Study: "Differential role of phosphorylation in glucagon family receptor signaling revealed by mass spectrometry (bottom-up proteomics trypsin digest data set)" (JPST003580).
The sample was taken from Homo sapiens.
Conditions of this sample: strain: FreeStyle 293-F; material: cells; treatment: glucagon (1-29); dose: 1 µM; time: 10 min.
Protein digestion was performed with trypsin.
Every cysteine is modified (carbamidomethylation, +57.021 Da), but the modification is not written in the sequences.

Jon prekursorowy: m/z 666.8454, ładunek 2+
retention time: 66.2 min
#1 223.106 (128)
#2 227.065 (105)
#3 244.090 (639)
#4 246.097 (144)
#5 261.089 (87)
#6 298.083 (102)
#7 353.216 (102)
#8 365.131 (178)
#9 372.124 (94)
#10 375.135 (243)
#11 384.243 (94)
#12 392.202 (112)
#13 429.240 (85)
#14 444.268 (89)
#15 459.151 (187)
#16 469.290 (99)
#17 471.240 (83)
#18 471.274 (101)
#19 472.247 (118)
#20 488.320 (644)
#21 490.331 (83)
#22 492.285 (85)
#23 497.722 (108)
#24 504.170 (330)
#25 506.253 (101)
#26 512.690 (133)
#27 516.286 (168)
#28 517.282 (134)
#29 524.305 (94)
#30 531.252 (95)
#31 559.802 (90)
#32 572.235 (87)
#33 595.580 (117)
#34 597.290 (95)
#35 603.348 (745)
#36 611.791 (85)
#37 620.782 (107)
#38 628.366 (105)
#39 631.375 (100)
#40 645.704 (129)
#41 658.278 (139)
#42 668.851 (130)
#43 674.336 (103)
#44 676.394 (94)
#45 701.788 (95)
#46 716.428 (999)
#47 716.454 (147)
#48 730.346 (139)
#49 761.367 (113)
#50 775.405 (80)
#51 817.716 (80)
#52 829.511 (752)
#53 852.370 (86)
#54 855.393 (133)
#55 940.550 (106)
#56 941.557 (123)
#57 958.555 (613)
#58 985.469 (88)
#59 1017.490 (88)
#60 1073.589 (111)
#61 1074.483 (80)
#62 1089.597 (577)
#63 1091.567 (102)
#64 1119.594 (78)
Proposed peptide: DQMEILDSLIR
Match confidence: 99%
Modifications: none; Molecular formula: C56H97N15O20S; Calculated monoisotopic mass: 1331.6755 Da; Error: +0.6 ppm; Share of listed intensity explained: 54%; Bond coverage: 6 of 10; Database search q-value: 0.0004; Protein: Desmoplakin (DSP, P15924); Location: 116-126; Measured neutral mass: 1331.676 Da; Residues whose order the peaks leave open: D1-Q2, S8-R11
Marked peaks:
| m/z | ion |
|---|---|
| 488.320 | y(4) |
| 603.348 | y(5) |
| 716.428 | y(6) |
| 829.511 | y(7) |
| 958.555 | y(8) |
| 1089.597 | y(9) |
| 244.090 | b(2) |
| 375.135 | b(3) |
| 504.170 | b(4) |
| 730.346 | b(6) |
| 940.550 | y(8)-18 |
| 471.274 | y(8)-17^2 |
| 227.065 | b(2)-17 |
| 261.089 | internal ME |
| 941.557 | y(8)-18 13C |